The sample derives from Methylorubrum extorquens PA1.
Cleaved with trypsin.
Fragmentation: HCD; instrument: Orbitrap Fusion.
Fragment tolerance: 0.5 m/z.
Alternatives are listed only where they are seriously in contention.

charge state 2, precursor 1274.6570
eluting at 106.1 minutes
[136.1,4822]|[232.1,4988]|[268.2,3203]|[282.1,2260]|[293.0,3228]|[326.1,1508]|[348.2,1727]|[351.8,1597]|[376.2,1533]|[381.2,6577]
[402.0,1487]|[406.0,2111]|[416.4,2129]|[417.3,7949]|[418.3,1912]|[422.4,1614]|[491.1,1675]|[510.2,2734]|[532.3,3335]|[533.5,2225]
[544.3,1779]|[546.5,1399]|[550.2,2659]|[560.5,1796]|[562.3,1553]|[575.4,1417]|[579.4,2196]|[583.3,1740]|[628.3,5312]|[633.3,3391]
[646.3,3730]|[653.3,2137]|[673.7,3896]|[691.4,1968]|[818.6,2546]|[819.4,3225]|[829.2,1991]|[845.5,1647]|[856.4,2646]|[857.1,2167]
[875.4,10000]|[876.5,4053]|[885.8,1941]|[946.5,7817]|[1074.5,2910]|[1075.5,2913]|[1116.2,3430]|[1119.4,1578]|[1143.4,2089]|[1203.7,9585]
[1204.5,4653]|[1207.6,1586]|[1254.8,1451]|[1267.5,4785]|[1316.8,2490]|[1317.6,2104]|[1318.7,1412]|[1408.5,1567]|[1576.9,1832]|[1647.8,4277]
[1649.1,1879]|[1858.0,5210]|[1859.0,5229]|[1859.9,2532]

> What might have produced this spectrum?
LLYETAPIAFLIEQAGGGATDGQGR [0.99]

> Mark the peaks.
136.1 is immonium Y; 232.1 is y(2); 417.3 is y(4); 418.3 is y(4) 13C; 532.3 is y(5); 633.3 is y(6); 691.4 is b(6); 818.6 is y(9); 875.4 is y(10); 876.5 is y(10) 13C; 946.5 is y(11); 1074.5 is y(12); 1203.7 is y(13); 1204.5 is y(13) 13C; 1316.8 is y(14); 1317.6 is y(14) 13C; 1576.9 is y(16); 1647.8 is y(17); 1858.0 is y(19); 1859.0 is y(19) 13C

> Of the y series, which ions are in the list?
y2, y4, y5, y6, y9, y10, y11, y12, y13, y14, y16, y17 and y19.

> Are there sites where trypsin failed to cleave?
None present.

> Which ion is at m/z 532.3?
The ion observed at m/z 532.3 is y(5). It represents the last 5 residues (DGQGR), charge 1+.

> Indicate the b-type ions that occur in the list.
b6.